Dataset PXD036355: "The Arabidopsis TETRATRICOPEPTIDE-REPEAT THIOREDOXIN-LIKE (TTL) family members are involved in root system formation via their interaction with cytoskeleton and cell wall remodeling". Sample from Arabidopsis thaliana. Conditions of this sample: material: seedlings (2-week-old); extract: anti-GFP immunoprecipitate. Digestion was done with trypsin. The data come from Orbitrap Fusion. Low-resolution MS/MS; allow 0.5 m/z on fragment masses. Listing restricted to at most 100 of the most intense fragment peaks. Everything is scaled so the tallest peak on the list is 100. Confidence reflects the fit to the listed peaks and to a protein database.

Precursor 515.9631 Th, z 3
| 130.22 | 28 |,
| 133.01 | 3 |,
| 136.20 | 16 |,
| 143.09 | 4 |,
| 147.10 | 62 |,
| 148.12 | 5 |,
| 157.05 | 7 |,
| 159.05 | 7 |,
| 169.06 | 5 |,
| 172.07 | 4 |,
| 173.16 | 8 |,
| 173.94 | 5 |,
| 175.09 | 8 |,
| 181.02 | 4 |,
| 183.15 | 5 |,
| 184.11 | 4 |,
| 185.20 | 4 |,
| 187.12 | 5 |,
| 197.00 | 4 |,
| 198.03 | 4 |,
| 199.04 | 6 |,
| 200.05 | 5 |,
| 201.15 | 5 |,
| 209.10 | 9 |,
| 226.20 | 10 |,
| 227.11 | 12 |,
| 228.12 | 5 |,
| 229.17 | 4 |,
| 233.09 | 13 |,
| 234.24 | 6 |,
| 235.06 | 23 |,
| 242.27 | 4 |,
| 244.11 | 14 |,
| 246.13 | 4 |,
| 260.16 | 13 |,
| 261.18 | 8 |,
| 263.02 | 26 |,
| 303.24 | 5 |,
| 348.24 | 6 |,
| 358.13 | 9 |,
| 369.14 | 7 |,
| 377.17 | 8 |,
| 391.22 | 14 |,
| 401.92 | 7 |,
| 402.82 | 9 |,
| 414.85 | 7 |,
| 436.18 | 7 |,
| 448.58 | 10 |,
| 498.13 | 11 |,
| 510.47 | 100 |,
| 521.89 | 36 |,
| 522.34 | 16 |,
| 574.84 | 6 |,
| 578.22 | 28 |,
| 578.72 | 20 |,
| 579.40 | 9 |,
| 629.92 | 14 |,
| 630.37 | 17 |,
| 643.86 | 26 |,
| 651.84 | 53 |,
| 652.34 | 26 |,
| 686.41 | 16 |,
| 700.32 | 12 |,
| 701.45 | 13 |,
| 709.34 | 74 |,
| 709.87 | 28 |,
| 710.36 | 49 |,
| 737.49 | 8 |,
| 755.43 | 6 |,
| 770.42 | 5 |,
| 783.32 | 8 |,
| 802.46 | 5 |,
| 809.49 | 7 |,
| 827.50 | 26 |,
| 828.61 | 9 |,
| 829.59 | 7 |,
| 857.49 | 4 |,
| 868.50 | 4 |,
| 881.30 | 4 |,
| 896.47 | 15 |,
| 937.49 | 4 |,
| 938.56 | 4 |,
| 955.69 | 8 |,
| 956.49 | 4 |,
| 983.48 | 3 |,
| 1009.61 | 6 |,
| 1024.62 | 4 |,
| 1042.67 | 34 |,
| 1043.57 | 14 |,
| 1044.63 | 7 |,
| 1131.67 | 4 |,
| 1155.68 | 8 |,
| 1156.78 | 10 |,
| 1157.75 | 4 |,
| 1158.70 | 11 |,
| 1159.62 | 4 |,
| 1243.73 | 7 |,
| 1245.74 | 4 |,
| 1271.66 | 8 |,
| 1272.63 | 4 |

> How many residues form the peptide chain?
The peptide is 14 residues long.

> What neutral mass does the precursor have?
Take the m/z, subtract 1.00728, multiply what remains by 3, and you get 1544.867 Da.

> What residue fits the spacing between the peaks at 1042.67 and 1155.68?
The gap comes to 113.01. The residue that fits is leucine or isoleucine (L/I), residue mass 113.08.

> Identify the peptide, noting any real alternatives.
1. KDFLSQGVRPSALK 99%

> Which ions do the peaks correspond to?
147.10: y1, 260.16: y2, 770.42: y7, 827.50: y8, 955.69: y9, 1042.67: y10, 521.89: y10^2+, 1155.68: y11, 578.22: y11^2+, 651.84: y12^2+, 709.34: y13^2+, 244.11: b2, 391.22: b3, 643.86: b12^2+, 809.49: y8-H2O, 938.56: y9-NH3, 1024.62: y10-H2O, 226.20: b2-H2O, 227.11: b2-NH3, 857.49: b8-H2O, 700.32: b13^2+ or y13-H2O^2+, 828.61: y8 isotope, 1043.57: y10 isotope

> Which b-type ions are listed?
b2, b3 and b12.

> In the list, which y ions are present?
y1, y2, y7, y8, y9, y10, y11, y12 and y13.